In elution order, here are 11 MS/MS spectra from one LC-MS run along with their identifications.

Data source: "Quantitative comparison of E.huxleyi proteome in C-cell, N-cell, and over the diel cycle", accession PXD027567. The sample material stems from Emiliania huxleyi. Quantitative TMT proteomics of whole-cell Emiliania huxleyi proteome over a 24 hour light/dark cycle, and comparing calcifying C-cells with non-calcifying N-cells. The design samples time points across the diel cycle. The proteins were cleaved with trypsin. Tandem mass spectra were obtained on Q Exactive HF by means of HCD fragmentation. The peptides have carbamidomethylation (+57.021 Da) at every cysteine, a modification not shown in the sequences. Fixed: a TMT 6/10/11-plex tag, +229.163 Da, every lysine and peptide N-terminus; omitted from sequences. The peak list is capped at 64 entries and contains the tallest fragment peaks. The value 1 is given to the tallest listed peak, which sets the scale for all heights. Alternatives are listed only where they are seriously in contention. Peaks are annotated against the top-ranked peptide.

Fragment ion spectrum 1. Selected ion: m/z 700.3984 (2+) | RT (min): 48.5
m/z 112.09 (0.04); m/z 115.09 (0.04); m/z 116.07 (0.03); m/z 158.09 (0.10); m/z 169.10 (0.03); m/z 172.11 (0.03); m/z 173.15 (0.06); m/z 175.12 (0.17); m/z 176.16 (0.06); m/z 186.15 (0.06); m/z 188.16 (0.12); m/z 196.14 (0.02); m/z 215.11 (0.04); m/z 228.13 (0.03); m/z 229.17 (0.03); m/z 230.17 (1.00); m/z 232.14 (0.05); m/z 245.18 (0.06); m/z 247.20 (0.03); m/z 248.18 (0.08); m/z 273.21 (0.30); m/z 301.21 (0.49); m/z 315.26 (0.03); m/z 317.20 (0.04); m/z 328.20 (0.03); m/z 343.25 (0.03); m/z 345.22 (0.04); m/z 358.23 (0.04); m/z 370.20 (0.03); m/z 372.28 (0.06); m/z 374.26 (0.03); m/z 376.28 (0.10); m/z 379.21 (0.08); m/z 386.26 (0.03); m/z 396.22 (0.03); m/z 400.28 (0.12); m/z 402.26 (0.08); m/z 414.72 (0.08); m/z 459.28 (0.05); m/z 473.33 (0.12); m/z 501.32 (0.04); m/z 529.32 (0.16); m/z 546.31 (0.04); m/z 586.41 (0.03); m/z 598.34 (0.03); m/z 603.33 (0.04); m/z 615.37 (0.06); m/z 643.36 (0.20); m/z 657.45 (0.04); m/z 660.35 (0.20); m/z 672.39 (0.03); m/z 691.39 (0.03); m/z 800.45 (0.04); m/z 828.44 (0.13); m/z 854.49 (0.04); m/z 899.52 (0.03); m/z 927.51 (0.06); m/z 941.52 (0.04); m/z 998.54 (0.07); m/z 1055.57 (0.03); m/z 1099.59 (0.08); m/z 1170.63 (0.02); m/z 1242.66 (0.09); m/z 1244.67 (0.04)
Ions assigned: 112.09 imm(R-NH3) | 158.09 y1-NH3 | 175.12 y1 | 215.11 y2-NH3 | 230.17 whole tag | 232.14 y2 | 273.21 a1 | 301.21 b1 | 328.20 y3-NH3 | 345.22 y3 | 374.26 a2 | 396.22 internal PAVQ | 402.26 b2 | 459.28 b3 | 546.31 b4 | 603.33 b5 | 660.35 b6 | 691.39 p-H2O++ | 800.45 a8 | 828.44 b8 | 854.49 y9 | 899.52 a9 | 927.51 b9 | 941.52 y10 | 998.54 y11 | 1055.57 b10 | 1099.59 y12
Proposed peptides:
1) ATGSGGPAVQLGR (confidence 99%)
Cleavages seen: 11 of 12; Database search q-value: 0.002

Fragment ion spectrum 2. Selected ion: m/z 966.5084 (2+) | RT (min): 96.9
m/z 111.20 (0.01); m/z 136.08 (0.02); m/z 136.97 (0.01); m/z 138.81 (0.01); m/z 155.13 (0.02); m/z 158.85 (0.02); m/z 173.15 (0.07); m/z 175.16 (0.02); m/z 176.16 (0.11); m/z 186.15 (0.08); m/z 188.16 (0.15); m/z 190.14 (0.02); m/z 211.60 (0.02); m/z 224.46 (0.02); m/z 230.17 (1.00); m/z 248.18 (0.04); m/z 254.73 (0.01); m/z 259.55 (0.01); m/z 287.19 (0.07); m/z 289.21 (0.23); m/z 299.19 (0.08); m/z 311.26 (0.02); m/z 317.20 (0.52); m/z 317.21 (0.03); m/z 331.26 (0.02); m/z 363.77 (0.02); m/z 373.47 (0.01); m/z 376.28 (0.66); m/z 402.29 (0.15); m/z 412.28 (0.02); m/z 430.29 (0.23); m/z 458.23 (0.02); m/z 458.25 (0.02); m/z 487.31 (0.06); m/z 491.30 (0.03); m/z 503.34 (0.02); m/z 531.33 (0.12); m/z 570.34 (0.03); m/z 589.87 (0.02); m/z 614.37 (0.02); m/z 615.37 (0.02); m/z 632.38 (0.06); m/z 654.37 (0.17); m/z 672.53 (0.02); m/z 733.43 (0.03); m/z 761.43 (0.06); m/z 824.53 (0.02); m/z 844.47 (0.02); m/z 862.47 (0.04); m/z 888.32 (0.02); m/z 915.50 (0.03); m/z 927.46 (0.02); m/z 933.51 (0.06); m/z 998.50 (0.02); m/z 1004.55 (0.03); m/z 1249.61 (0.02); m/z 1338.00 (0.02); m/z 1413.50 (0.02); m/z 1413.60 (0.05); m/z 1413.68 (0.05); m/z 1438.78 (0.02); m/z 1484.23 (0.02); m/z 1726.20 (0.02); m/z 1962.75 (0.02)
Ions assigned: 136.08 imm(Y) | 230.17 whole tag | 289.21 a1 | 317.20 b1 | 376.28 y1 | 402.29 a2 | 412.28 b2-H2O | 430.29 b2 | 491.30 y2 | 503.34 a3 | 531.33 b3 | 614.37 b4-H2O | 615.37 b4-H2O isotope | 632.38 b4 | 654.37 y3 | 733.43 a5 | 761.43 b5 | 844.47 b6-H2O | 862.47 b6 | 915.50 b7-H2O | 927.46 y6 | 933.51 b7 | 998.50 y7 | 1004.55 b8
Proposed peptides:
1) SITTETAAASDYDK with an M+1 precursor (confidence 99%)
Cleavages seen: 11 of 13; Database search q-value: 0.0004

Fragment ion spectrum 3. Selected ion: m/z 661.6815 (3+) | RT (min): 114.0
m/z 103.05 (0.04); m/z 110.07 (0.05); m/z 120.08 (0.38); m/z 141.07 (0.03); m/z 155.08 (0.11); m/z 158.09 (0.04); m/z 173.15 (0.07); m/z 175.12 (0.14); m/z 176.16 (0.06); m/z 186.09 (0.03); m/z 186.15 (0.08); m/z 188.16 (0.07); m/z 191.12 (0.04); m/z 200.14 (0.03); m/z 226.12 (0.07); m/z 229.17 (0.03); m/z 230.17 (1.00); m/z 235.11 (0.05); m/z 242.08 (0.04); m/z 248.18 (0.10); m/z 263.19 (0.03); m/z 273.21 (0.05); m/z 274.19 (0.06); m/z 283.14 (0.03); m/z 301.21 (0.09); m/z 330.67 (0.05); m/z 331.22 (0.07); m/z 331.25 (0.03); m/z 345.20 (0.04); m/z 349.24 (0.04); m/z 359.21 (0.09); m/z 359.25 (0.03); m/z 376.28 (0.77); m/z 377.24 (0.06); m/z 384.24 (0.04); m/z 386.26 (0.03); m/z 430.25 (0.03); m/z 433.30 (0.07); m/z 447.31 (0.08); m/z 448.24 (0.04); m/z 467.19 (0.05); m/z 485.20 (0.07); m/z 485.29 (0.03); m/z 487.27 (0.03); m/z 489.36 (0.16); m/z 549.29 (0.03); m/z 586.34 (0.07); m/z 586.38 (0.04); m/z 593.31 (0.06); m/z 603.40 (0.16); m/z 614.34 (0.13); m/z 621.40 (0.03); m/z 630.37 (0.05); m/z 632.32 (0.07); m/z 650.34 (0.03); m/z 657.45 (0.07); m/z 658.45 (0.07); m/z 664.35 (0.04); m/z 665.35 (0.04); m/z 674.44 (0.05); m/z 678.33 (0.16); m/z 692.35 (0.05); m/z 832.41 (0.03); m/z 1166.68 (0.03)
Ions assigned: 120.08 imm(F) | 186.09 internal GAG | 226.12 internal PGA | 230.17 whole tag | 273.21 a1 | 283.14 internal PGAG | 301.21 b1 | 359.25 y1-NH3 | 376.28 y1 | 384.24 b2-CH4SO | 448.24 b2 | 485.20 internal PGAGSD | 485.29 b3-CH4SO | 489.36 y2 | 549.29 b3 | 586.38 y3-NH3 | 603.40 y3 | 614.34 b4-CH4SO | 650.34 a4 | 674.44 y4 | 678.33 b4 | 832.41 b6
Proposed peptides:
1) AM[+15.9949]TEPGAGSDFANIK (confidence 99%)
Cleavages seen: 9 of 14; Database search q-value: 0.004

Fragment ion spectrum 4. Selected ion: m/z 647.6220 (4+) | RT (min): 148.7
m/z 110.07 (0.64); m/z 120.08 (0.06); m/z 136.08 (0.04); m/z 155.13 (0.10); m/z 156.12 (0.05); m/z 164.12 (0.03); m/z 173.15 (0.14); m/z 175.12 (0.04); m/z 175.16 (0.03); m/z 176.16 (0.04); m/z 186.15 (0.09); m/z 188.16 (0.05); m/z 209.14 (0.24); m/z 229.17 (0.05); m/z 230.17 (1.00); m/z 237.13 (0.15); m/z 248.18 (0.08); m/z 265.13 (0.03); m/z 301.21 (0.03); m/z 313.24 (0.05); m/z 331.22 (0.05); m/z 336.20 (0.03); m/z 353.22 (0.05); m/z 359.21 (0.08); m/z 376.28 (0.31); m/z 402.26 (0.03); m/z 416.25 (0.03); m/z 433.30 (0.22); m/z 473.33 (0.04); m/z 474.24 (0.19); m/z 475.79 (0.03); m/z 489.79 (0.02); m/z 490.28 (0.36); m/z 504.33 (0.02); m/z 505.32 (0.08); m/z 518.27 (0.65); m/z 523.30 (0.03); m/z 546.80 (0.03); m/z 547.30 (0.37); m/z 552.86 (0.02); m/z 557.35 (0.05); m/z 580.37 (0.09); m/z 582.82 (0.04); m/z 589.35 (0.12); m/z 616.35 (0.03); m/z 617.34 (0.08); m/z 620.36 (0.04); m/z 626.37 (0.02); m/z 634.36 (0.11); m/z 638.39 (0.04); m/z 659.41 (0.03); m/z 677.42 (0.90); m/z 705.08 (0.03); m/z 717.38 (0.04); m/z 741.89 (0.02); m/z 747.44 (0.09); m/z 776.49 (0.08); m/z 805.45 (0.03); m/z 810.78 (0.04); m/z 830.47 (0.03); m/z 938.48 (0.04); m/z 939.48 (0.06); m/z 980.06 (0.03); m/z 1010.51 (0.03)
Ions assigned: 120.08 imm(F) | 230.17 whole tag | 331.22 a1 | 359.21 b1 | 376.28 y1 | 416.25 b3++ | 474.24 b2 | 489.79 b4++ | 505.32 y2 | 547.30 b5++ | 552.86 y5++ | 582.82 b6++ | 616.35 y3-H2O | 617.34 y3-NH3 | 620.36 internal DKF | 634.36 y3 | 638.39 y7++ | 705.08 y12+++ | 741.89 b9++ | 747.44 y4
Proposed peptides:
1) EDKFDAFGNKIEEK with an M+1 precursor (confidence 99%)
Cleavages seen: 12 of 13; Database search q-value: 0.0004

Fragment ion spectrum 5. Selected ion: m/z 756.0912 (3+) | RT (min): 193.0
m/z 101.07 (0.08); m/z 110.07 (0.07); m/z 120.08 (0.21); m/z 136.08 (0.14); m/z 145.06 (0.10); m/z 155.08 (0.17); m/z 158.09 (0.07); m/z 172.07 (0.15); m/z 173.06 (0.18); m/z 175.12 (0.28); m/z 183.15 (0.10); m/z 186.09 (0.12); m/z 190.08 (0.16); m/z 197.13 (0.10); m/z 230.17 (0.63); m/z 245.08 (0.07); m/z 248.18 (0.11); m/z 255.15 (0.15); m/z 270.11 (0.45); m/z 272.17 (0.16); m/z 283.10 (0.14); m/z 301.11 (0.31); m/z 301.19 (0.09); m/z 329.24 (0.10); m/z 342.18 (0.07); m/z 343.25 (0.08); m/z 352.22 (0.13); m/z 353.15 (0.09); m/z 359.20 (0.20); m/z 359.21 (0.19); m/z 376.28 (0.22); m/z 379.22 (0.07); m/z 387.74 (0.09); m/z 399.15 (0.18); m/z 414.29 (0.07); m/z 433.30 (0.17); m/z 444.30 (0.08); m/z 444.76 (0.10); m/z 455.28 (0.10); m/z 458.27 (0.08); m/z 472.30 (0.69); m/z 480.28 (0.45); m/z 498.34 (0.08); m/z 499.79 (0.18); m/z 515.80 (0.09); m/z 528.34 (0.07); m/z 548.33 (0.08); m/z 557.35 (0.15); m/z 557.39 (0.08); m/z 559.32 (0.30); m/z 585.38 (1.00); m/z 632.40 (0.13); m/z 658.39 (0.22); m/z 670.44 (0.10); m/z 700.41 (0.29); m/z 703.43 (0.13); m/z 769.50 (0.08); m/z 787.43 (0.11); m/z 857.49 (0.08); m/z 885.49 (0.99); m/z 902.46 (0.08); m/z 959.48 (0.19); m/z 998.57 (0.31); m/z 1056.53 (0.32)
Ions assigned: 101.07 imm(Q) | 145.06 internal N[+0.9840]G-CO | 155.08 internal PG | 158.09 y1-NH3 | 173.06 internal N[+0.9840]G | 175.12 y1 | 186.09 internal GQ | 197.13 internal VP | 230.17 whole tag | 245.08 internal DE | 255.15 y2-NH3 | 270.11 internal PGD | 272.17 y2 | 301.11 internal N[+0.9840]GQ | 342.18 y3-NH3 | 359.20 y3 | 359.21 b1 | 399.15 internal PGDE | 444.30 a2 | 458.27 y4 | 472.30 b2 | 557.39 a3 | 559.32 y5 | 585.38 b3 | 658.39 y6 | 700.41 b4 | 787.43 y7 | 857.49 a6 | 885.49 b6 | 902.46 y8 | 959.48 y9 | 998.57 b7 | 1056.53 y10
Proposed peptides:
1) ELIN[+0.9840]GQLLVPGDEVTVSPR (confidence 99%)
Cleavages seen: 16 of 18; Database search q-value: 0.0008

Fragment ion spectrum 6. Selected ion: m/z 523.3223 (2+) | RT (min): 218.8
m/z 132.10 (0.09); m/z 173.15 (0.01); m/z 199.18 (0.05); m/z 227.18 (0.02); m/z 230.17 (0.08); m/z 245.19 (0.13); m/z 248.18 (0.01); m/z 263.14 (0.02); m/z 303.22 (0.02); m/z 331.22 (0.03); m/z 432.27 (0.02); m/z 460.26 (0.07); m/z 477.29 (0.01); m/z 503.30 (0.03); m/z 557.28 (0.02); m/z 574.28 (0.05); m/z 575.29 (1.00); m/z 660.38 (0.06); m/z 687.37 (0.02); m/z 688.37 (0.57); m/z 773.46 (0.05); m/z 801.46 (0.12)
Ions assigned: 132.10 y1 | 227.18 y2-H2O | 230.17 whole tag | 245.19 y2 | 303.22 a1 | 331.22 b1 | 432.27 a2 | 460.26 b2 | 557.28 b3-H2O | 575.29 b3 | 660.38 a4 | 688.37 b4 | 773.46 a5 | 801.46 b5
Proposed peptides:
1) TEDLLLL (confidence 99%)
Cleavages seen: 6 of 6; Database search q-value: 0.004

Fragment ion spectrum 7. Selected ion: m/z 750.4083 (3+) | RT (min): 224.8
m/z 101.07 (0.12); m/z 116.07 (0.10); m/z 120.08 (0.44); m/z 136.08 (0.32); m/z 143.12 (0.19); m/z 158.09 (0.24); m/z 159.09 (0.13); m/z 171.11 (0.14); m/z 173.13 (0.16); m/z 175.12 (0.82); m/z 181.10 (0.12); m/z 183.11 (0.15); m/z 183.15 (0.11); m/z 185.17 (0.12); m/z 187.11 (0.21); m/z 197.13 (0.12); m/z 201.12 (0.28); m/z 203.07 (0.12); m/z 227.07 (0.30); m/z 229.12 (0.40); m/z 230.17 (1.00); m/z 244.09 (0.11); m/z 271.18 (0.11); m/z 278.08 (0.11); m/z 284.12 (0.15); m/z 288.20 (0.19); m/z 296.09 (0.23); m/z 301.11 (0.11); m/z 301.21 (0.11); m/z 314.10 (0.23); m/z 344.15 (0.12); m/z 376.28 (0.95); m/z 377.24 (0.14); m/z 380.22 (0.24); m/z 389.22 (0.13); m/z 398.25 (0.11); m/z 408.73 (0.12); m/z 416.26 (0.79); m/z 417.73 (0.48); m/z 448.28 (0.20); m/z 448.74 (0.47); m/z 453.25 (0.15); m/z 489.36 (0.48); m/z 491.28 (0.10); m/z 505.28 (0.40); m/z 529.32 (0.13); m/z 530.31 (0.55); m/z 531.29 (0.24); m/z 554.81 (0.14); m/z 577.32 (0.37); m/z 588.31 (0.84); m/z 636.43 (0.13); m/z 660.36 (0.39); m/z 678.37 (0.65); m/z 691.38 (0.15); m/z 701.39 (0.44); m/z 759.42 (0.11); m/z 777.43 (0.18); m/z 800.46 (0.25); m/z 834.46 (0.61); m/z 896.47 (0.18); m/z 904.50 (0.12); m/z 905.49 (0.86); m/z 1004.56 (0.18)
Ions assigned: 101.07 imm(Q) | 120.08 imm(F) | 143.12 internal AV-CO | 158.09 y1-NH3 | 171.11 internal AV | 173.13 internal TV-CO | 175.12 y1 | 183.11 internal TV-H2O | 201.12 internal TV | 203.07 internal DS | 229.12 internal VE | 230.17 whole tag | 244.09 internal DQ | 271.18 y2-NH3 | 288.20 y2 | 301.11 internal GDQ | 344.15 internal VED | 377.24 b1 | 398.25 y3-H2O | 416.26 y3 | 448.28 b2 | 531.29 y4 | 577.32 b3 | 588.31 y5 | 660.36 b4-H2O | 678.37 b4 | 701.39 y6 | 759.42 b5-H2O | 777.43 b5 | 800.46 y7 | 834.46 b6 | 905.49 b7 | 1004.56 b8
Proposed peptides:
1) FAETVGAVEDSLVIGDQIR with an M+1 precursor (confidence 99%)
Cleavages seen: 15 of 18; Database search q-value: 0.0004

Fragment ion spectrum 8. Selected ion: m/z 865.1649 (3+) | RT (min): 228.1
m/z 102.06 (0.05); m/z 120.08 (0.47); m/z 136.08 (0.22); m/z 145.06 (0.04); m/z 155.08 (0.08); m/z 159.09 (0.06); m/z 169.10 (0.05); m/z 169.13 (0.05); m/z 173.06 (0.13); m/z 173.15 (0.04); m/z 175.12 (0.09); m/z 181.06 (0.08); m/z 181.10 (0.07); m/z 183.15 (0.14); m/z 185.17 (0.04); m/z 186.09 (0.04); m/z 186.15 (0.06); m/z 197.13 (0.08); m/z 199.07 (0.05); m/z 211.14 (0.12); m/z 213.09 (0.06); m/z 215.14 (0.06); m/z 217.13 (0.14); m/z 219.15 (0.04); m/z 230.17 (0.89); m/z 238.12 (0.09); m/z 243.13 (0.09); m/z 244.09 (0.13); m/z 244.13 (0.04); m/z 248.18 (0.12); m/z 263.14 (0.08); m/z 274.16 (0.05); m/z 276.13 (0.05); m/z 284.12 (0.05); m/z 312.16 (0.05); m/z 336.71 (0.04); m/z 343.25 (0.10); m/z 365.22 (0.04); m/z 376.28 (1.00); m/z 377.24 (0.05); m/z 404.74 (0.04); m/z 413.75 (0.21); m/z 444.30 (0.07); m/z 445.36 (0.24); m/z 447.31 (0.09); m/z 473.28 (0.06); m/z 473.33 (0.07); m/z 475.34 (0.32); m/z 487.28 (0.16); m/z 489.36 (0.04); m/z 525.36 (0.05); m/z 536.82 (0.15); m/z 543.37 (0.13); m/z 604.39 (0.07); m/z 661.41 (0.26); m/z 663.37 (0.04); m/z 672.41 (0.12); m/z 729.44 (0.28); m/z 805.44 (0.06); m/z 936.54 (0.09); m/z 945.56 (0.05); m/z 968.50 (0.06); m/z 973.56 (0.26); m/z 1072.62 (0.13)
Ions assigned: 102.06 imm(E) | 120.08 imm(F) | 145.06 internal SG | 155.08 internal GP | 186.09 internal QG | 215.14 internal IE-CO | 230.17 whole tag | 243.13 internal IE | 244.13 internal SGV | 276.13 internal FQ | 284.12 internal EGP | 343.25 b1 | 376.28 y1 | 444.30 b2 | 475.34 y2 | 525.36 b3-H2O | 543.37 b3 | 604.39 y3 | 661.41 y4 | 672.41 b4 | 729.44 b5 | 936.54 y6 | 945.56 a7 | 973.56 b7 | 1072.62 b8
Proposed peptides:
1) LTVEGPFVIESGVVFQGEVK with an M+1 precursor (confidence 99%)
Cleavages seen: 12 of 19; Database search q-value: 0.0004

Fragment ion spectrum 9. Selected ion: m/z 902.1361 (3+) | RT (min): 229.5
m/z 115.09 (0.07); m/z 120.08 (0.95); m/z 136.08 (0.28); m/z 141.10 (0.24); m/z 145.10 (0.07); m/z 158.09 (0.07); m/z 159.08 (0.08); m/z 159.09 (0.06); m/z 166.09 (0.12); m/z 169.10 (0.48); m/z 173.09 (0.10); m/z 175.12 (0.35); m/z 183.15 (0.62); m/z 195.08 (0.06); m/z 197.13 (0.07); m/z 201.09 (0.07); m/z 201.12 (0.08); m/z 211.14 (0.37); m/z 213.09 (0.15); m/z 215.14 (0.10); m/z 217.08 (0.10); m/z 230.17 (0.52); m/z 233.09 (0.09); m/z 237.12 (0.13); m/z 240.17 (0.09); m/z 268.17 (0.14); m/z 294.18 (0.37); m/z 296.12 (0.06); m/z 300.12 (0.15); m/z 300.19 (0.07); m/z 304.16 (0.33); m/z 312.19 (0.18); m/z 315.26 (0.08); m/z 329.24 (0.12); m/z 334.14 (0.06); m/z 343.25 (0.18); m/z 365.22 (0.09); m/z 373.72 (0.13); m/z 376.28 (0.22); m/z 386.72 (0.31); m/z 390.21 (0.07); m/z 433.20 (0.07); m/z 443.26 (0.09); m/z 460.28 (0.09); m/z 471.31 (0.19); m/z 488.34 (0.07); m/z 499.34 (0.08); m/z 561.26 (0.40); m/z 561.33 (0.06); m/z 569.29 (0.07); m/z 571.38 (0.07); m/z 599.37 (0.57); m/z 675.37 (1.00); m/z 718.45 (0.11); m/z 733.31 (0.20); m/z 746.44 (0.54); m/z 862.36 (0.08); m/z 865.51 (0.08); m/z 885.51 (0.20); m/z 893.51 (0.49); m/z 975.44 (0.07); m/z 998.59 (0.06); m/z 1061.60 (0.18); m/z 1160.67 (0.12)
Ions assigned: 120.08 imm(F) | 158.09 y1-NH3 | 175.12 y1 | 230.17 whole tag | 268.17 internal PAV | 294.18 internal PLT-H2O | 304.16 y2 | 312.19 internal PLT | 315.26 a1 | 343.25 b1 | 365.22 internal PAVP | 433.20 y3 | 471.31 b2 | 561.26 y5 | 569.29 internal PLTAAD | 571.38 a3 | 599.37 b3 | 718.45 a4 | 733.31 y7 | 746.44 b4 | 862.36 y8 | 865.51 a5 | 893.51 b5 | 975.44 y9 | 1061.60 b7 | 1160.67 b8
Proposed peptides:
1) LQQFFPAVPLTAADLEGDGAEER with an M+1 precursor (confidence 99%)
Cleavages seen: 14 of 22; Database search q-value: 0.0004

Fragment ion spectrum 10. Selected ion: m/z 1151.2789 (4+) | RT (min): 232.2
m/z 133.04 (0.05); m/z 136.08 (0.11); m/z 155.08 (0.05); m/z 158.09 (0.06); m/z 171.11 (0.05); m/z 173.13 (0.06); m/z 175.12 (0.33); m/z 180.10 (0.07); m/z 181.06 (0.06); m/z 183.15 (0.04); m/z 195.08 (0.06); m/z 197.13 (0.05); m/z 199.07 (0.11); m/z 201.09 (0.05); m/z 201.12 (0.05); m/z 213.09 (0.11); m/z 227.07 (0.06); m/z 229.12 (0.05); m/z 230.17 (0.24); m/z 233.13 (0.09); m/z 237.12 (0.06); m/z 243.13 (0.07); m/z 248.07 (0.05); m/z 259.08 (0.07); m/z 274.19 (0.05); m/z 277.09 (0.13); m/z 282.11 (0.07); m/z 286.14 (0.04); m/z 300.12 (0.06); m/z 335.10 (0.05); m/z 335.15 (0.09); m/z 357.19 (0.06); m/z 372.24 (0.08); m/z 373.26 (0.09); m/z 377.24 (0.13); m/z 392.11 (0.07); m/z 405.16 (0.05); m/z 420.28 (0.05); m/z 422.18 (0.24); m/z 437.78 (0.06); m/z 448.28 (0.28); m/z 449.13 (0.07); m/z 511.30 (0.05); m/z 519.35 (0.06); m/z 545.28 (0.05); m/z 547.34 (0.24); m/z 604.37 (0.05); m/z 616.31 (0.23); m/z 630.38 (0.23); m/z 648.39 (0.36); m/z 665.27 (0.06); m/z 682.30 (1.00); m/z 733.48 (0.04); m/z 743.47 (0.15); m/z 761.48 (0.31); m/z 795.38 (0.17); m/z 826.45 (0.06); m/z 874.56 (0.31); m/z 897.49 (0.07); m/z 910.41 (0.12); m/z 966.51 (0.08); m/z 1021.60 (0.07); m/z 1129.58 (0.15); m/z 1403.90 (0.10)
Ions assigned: 133.04 imm(C(cam)) | 136.08 imm(Y) | 158.09 y1-NH3 | 171.11 internal AV | 173.13 internal VT-CO | 175.12 y1 | 201.09 internal AE | 201.12 internal VT | 229.12 internal LD | 230.17 whole tag | 243.13 internal IE | 248.07 internal CS | 259.08 internal M[+15.9949]E-H2O | 277.09 internal M[+15.9949]E | 286.14 internal DGI | 335.15 y2 | 377.24 b1 | 392.11 internal M[+15.9949]ED | 405.16 y3-NH3 | 420.28 a2 | 422.18 y3 | 448.28 b2 | 449.13 internal M[+15.9949]EDG | 519.35 a3 | 547.34 b3 | 630.38 b4-H2O | 648.39 b4 | 665.27 y5-NH3 | 682.30 y5 | 733.48 a5 | 743.47 b5-H2O | 761.48 b5 | 795.38 y6 | 874.56 b6 | 910.41 y7 | 1021.60 b7
Proposed peptides:
1) FAVTLIM[+15.9949]EDGSESAIECSGDTYVLDQAEEDGIDLPYSCR with an M+1 precursor (confidence 90%)
Cleavages seen: 13 of 38; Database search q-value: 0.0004

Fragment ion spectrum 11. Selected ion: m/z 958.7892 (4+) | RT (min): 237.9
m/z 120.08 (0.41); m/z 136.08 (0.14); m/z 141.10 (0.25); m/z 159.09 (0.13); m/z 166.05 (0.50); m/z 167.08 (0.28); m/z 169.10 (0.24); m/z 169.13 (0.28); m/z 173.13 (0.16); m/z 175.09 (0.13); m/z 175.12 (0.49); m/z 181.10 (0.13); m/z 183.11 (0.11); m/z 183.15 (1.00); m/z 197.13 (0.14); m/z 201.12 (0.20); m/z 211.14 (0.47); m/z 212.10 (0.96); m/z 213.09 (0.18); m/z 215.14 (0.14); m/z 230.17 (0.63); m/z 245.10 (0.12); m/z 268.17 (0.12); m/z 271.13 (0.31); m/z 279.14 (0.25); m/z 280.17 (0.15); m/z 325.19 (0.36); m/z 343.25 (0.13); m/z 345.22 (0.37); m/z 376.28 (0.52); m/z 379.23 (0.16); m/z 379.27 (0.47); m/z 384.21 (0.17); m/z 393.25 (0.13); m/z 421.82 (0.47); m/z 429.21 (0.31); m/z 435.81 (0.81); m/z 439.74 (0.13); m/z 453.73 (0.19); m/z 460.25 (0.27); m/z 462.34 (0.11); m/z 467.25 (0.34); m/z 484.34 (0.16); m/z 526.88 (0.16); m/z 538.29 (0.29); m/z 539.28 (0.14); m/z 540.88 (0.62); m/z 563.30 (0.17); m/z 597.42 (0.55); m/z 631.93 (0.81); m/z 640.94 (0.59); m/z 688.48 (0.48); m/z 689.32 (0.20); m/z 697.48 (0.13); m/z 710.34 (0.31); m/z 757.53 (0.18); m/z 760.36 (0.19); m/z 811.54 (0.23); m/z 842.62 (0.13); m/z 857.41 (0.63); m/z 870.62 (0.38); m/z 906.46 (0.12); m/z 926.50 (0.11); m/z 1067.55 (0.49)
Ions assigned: 141.10 internal PA-CO | 169.10 internal PA | 173.13 internal IS-CO | 175.12 y1 | 183.11 internal IS-H2O | 183.15 internal IP-CO | 201.12 internal IS | 211.14 internal IP | 212.10 internal PN | 213.09 internal DP | 230.17 whole tag | 268.17 internal GIP | 279.14 y5-H2O++ | 325.19 internal PNL | 345.22 y3 | 379.23 internal PIPA | 379.27 b3++ | 429.21 y8++ | 435.81 b4++ | 460.25 y4 | 484.34 b5++ | 539.28 internal PNLVD | 540.88 b6++ | 597.42 b7++ | 631.93 b8-H2O++ | 640.94 b8++ | 688.48 b9-H2O++ | 689.32 y6 | 697.48 b9++ | 757.53 b3 | 760.36 y7 | 811.54 b11++ | 842.62 a4 | 857.41 y8 | 870.62 b4 | 1067.55 y10
Proposed peptides:
1) KLGIPIISILDTNCDPNLVDIPIPANDDAVR with an M+2 precursor (confidence 98%)
Cleavages seen: 15 of 30; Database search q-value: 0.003